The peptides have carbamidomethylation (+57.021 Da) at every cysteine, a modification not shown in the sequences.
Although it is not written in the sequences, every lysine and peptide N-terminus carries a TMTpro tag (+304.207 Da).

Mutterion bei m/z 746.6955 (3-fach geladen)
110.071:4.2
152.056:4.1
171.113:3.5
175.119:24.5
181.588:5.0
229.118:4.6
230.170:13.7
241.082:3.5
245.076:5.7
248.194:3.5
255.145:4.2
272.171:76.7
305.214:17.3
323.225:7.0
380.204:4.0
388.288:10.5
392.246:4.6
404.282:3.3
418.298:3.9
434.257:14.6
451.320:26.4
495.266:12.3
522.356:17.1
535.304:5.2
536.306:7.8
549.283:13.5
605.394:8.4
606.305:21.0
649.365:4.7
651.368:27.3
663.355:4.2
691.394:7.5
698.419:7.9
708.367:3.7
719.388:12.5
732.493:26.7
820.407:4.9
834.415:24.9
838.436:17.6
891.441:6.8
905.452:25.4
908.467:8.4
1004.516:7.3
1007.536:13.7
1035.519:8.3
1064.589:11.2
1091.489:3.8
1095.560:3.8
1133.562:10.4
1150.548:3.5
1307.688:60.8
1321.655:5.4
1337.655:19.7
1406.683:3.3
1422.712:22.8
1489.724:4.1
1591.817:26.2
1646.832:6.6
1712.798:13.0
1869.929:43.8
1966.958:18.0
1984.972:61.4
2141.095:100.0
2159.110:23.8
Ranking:
1. EDGIDAVEVAADRPGS[Phospho]PR - 0.99
PTMs: phosphorylation on S16
Chemical formula: C84[13C]7H150N25[15N]2O36P
Precursor error: -0.1 ppm
Matched intensity: 36%
From protein: Splicing regulator SDE2 (Sde2, Q8K1J5)
Organism: Mus musculus
Measured neutral mass: 2237.065 Da
Marked peaks:
| m/z | ion |
|---|---|
| 175.119 | y1 |
| 255.145 | y2-NH3 |
| 272.171 | y2 |
| 305.214 | whole tag |
| 434.257 | b1 |
| 495.266 | y5-H3PO4 |
| 549.283 | b2 |
| 606.305 | b3 |
| 651.368 | y6-H3PO4 |
| 691.394 | a4 |
| 719.388 | b4 |
| 834.415 | b5 |
| 905.452 | b6 |
| 908.467 | y9-H3PO4 |
| 1004.516 | b7 |
| 1007.536 | y10-H3PO4 |
| 1133.562 | b8 |
| 1489.724 | b12 |
| 1591.817 | y16-H3PO4 |

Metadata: The material is from Mus musculus. Conditions of this sample: material: chondrocytes; extract: phosphopeptide enriched (Fe-NTA); fraction: 12. The digesting enzyme was trypsin. Recorded on Orbitrap Fusion Lumos.